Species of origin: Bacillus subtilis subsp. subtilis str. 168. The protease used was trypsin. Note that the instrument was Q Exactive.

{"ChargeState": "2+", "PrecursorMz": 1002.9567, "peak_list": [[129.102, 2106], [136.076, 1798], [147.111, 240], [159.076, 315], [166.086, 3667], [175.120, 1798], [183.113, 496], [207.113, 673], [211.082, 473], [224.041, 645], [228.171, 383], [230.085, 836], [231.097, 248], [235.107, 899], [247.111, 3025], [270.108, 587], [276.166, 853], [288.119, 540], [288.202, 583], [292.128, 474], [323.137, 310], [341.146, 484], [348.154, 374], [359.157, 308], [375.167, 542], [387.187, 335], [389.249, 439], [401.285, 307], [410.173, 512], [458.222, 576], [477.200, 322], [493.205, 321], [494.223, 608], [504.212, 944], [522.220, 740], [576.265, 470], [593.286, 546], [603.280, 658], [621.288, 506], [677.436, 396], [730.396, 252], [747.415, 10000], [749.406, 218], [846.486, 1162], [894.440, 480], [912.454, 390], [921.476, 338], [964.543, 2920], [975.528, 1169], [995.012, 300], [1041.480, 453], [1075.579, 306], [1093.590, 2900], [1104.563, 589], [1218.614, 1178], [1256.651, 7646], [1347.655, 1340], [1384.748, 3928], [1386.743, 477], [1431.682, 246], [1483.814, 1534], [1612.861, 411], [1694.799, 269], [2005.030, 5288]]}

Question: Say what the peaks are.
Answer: y1 +R (175.120); y2 +T (276.166); y3 +I (389.249); y6 +PFN (747.415); y7 +V (846.486); y8 +E (975.528); y9 +E (1104.563); y10 +N (1218.614); y11 +E (1347.655); b2 +VM[+15.9949] (247.111); b3 +Y (410.173); y6-NH3 (730.396); y14-CH4SO (1694.799); b2-CH4SO (183.113); immonium Y (136.076)

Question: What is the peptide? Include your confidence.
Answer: VM[+15.9949]YTM[+15.9949]ENEEVPFNITR
Chance of being right: 0.99

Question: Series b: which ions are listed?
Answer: b2 and b3.

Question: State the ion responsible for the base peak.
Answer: The peak at m/z 747.415 is y6: the last 6 residues (PFNITR), charge 1+.